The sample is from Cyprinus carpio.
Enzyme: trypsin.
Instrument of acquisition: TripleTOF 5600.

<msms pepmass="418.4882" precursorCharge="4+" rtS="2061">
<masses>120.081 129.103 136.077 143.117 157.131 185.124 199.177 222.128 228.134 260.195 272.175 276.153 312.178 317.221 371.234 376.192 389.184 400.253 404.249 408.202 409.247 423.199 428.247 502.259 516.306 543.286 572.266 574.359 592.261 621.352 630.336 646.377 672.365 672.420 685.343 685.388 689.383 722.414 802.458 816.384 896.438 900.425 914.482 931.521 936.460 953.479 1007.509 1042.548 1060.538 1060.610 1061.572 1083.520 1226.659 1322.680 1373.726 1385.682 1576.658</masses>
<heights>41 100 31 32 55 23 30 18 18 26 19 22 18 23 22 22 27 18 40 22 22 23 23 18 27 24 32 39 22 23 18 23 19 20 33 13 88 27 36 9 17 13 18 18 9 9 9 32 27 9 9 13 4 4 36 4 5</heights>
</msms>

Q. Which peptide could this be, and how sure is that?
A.
#1 ALLNAKEEIDGLKEK (confidence 99%)

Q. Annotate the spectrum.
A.
129.103: y1-H2O
157.131: a2
276.153: y2
404.249: y3
428.247: internal GLKE
574.359: y5
621.352: y11-H2O²⁺
630.336: y11²⁺
672.365: y6-NH3
689.383: y6
722.414: b7-H2O
802.458: y7
914.482: y8-NH3
931.521: y8
1042.548: y9-H2O
1060.538: y9
1373.726: y12

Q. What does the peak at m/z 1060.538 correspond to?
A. The signal at m/z 1060.538 corresponds to y9, namely the last 9 residues (EEIDGLKEK), charge 1+.

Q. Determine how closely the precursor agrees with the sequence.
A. Using the theoretical m/z of 418.4885, one obtains an error of -0.8 ppm.

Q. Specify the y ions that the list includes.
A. y2, y3, y5, y6, y7, y8, y9, y11 and y12.

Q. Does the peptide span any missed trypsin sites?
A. 2, on the C-terminal side of K6 and K13.